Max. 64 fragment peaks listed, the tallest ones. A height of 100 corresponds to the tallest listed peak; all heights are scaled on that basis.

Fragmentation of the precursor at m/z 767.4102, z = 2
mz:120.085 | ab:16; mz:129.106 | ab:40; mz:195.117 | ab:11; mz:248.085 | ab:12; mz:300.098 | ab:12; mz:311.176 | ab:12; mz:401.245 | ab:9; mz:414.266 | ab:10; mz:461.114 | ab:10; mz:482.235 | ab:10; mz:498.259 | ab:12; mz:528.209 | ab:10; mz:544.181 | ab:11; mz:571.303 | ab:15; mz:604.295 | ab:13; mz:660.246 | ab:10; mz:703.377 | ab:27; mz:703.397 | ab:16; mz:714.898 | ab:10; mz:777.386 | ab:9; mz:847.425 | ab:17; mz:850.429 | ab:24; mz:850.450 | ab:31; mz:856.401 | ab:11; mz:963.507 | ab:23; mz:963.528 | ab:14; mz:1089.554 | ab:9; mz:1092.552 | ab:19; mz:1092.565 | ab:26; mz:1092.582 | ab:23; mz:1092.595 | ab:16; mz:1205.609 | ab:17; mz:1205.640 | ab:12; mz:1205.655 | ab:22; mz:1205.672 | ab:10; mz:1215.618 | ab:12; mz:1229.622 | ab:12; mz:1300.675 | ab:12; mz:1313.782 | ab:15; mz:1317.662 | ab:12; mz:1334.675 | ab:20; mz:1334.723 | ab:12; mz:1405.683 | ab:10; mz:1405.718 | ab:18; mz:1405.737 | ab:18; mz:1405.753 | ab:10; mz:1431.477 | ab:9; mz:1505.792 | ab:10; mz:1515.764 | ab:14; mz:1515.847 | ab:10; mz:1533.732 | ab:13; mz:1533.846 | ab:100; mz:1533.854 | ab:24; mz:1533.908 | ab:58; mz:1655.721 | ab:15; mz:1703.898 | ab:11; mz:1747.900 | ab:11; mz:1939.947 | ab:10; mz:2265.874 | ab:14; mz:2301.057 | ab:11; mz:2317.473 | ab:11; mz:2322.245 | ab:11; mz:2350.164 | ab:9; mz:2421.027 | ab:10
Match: KAEIELFVNRLDS
Reliability: high
Also possible: none found
Mods: none | Elemental formula: C68H112N18O22 | Monoisotopic mass: 1532.8199 Da | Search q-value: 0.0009 | Species: Homo sapiens | Precursor neutral mass: 1532.806 Da | Order taken from the database: N9-L11
Fragment annotation:
- 604.295: y5
- 703.377: y6 +V
- 850.450: y7 +F
- 963.528: y8 +L
- 1092.565: y9 +E
- 1205.655: y10 +I
- 1334.675: y11 +E
- 1405.737: y12 +A
- 571.303: b5
- 1313.782: b11
- 714.898: b12^2 +D
- 1317.662: y11-NH3
- 311.176: b3-H2O

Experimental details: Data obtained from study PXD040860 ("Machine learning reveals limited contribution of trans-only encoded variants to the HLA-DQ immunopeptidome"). Sample origin: Homo sapiens. Recorded for this sample: run type: fraction series; strain: IHW09084; material: HLA-homozygous B lymphoblastoid cells; medium: RPMI with 15% fetal bovine serum and sodium pyruvate; extract: HLA-DQ-bound peptides (SPVL3 antibody affinity eluate); fraction: RP-HPLC fraction 23. Enzyme field: none; sample not digested. The mass spectrometer was TripleTOF 5600.